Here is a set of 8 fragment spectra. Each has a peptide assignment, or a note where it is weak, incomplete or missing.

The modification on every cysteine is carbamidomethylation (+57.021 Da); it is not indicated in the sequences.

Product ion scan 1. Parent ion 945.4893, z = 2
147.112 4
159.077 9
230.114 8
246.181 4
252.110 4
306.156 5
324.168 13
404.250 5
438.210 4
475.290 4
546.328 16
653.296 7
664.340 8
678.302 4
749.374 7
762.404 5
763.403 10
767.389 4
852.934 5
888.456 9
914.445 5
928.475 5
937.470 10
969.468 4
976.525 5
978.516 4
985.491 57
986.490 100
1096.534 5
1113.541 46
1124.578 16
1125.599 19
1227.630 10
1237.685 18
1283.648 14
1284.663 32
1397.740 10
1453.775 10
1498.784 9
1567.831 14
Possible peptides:
1) VSHNNTIFTLTDAAGTVK at M+1 | leaning, 80%
2) VSHNN[Deamidated]TIFTLTDAAGTVK | doubtful, 10%
Protein's organism: Trichoplusia ni
Assigned peaks under the best match:
ion	m/z
y6	546.328
b3	324.168
y8 iso1	763.403
b6	653.296
y10	976.525
y8	762.404
b3-H2O	306.156
y4	404.250
y1	147.112
b4	438.210
y5	475.290
y2	246.181

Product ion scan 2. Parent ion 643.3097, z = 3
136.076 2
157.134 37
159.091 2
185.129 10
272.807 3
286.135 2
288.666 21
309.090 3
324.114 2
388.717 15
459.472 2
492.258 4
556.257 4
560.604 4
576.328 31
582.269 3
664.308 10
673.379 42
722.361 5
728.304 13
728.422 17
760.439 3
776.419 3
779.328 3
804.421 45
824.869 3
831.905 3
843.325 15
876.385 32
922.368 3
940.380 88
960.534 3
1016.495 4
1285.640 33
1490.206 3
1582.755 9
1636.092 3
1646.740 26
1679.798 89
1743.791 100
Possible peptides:
1) ALPPRPQPMPN[Deamidated]GDM[Oxidation]FSR | fairly confident, 90%
Mass error: -0.4 ppm | Protein's organism: Trichoplusia ni
Assigned peaks:
ion	m/z
y15	1743.791
y15-CH4SO	1679.798
y8	940.380
internal-PPRPQP	673.379
a2	157.134
y8-CH4SO	876.385
internal-PPRPQ	576.328
y14	1646.740
y7	843.325
y6	728.304
b2	185.129
y6-CH4SO	664.308
y4-CH4SO	492.258
y4	556.257
y7-CH4SO	779.328
b15-H2O^2+	824.869
y8-H2O	922.368
b7	760.439

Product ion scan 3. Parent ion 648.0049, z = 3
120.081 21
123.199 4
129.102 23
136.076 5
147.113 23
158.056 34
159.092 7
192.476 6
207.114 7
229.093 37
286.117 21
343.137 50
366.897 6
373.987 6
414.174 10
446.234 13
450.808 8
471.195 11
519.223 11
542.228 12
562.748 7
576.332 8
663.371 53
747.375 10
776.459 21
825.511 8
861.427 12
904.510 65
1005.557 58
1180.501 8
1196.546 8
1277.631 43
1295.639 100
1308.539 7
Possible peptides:
1) [Carbamyl]-GGAGGAGAGGPALTGALSSAALSK | fairly confident, 90%
Mass error: +0.7 ppm | Protein's organism: Trichoplusia ni
Assigned peaks:
ion	m/z
y10	904.510
y11	1005.557
y7	663.371
b5	343.137
b3	229.093
b2	158.056
y1-H2O	129.102
y1	147.113
y8	776.459
b4	286.117
b8	542.228
b7	471.195
b6	414.174
y6	576.332

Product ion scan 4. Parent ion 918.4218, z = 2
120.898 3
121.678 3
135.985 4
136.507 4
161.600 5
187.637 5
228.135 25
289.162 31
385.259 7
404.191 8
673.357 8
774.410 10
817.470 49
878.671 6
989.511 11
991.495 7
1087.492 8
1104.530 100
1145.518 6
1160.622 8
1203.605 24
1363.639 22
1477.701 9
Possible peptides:
1) INMNCVN[Deamidated]SQTGLVDNR | fairly confident, 95%
Mass error: -0.6 ppm
Assigned peaks:
ion	m/z
y10	1104.530
y2	289.162
b2	228.135
y11	1203.605
y12	1363.639
y9	989.511
y7	774.410
y6	673.357
y10-NH3	1087.492
y3	404.191

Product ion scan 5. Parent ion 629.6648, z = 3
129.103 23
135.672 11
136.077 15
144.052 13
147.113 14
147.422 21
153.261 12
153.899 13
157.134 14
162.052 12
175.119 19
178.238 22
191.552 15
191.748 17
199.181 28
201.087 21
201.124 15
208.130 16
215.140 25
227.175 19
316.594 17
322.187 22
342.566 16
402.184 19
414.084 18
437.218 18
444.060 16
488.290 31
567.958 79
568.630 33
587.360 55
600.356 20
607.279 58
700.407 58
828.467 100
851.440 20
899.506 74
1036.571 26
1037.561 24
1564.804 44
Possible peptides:
1) ALHDVWQHAQAAALAQR at M+1 | confident, 99%
Protein's organism: Trichoplusia ni
Assigned peaks:
ion	m/z
y8	828.467
y15^3+	567.958
y9	899.506
y7	700.407
y14	1564.804
y10	1036.571
b3	322.187
y15^2+	851.440
y1	175.119
b4	437.218
a2	157.134

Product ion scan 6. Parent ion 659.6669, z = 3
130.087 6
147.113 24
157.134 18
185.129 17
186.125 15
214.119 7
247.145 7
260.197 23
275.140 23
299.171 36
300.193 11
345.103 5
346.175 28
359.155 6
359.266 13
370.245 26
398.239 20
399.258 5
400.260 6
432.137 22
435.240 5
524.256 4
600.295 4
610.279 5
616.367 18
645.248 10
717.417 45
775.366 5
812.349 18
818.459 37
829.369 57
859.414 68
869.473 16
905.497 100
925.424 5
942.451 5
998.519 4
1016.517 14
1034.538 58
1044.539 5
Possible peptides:
1) LANVSDNDLESTTEQVIK at M+1 | confident, 99%
Protein's organism: Trichoplusia ni
Assigned peaks:
ion	m/z
y8	905.497
y9	1034.538
b8	829.369
y6	717.417
y7	818.459
b3	299.171
a4	370.245
y1	147.113
y2	260.197
internal-SDND	432.137
b4	398.239
y5	616.367
a2	157.134
b8-NH3	812.349
b2	185.129
internal-NV-CO	186.125
y9-H2O	1016.517
y3	359.266
internal-NV	214.119
y1-NH3	130.087
internal-TEQ	359.155
b9-NH3	925.424
b9	942.451
internal-DND	345.103
b6	600.295

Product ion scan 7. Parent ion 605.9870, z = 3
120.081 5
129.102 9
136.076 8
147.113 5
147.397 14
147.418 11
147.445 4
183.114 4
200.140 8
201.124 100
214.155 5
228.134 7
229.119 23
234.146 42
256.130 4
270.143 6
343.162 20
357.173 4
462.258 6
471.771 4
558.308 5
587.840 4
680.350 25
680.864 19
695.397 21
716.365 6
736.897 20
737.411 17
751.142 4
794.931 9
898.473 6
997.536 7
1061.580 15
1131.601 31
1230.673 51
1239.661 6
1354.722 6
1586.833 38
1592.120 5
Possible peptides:
1) DLNLEVGEDRLVLDSK at M+1 | confident, 99%
Protein's organism: Trichoplusia ni
Assigned peaks:
ion	m/z
a2	201.124
y11	1230.673
y2	234.146
y14	1586.833
y10	1131.601
b2	229.119
b3	343.162
y13^2+	736.897
y1-H2O	129.102
internal-LN-CO	200.140
internal-LN	228.134
y4	462.258
y1	147.113

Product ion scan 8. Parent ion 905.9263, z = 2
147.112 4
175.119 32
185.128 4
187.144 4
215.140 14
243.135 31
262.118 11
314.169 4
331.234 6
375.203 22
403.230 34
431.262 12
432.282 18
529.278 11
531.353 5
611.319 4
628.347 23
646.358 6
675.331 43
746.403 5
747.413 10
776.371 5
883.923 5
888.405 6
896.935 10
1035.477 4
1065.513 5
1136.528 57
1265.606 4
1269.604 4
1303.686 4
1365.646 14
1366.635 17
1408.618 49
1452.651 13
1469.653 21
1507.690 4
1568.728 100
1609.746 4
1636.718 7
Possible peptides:
1) LEVPVDTFPSGEDVER plus a sodium ion in place of a proton (+21.982 Da), site not determined | fairly confident, 90%
Protein's organism: Trichoplusia ni
Assigned peaks:
ion	m/z
y14	1568.728
y10	1136.528
b13	1408.618
b6	675.331
y3	403.230
y1	175.119
b2	243.135
y13	1469.653
a2	215.140
parent-H2O^2+	896.935
b15	1636.718
y8	888.405
b7	776.371
y9	1035.477
b14	1507.690

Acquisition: The study covers Spodoptera frugiperda and Trichoplusia ni. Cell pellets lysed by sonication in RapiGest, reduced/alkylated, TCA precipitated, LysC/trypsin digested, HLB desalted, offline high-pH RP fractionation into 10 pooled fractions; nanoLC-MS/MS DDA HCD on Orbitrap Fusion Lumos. The enzyme used for digestion was trypsin. The peak lists were processed by MaxQuant, which moves fragments of known charge to their 1+ m/z.